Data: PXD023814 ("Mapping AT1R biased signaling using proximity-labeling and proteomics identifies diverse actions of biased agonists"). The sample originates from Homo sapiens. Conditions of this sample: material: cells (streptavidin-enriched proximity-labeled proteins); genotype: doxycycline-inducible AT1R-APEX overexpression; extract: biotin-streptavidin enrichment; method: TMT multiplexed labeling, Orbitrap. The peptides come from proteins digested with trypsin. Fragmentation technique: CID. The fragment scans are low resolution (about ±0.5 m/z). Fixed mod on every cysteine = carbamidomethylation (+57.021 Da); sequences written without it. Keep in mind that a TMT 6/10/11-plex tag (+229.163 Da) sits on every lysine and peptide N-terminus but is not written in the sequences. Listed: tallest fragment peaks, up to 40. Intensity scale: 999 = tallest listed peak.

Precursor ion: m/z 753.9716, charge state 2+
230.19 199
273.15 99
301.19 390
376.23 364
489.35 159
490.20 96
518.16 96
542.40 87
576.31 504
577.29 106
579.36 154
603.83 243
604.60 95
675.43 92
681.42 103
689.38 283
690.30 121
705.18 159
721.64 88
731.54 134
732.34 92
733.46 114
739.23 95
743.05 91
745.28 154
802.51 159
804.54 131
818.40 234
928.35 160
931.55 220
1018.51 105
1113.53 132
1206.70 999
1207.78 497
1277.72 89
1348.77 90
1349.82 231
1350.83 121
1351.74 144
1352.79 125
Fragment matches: 273.15 -> a1, 301.19 -> b1, 376.23 -> y1, 489.35 -> y2, 542.40 -> b4, 576.31 -> y3, 577.29 -> y3+i, 603.83 -> y9^2, 689.38 -> y4, 690.30 -> y4+i, 802.51 -> y5, 818.40 -> b6, 931.55 -> b7, 1018.51 -> b8, 1113.53 -> b9-H2O, 1206.70 -> y9, 1207.78 -> y9+i
Proposed sequence: APGSYLISIK (confidence 0.99)
Formula: C65[13C]8H121N13[15N]2O18 | Monoisotopic mass: 1505.9223 Da | Error: +4.2 ppm | Intensity explained: 62% | Protein match: Filamin-A (FLNA, P21333) | Location: 2491-2500 | Taxon: Homo sapiens | Cleavage: one end was not made by the enzyme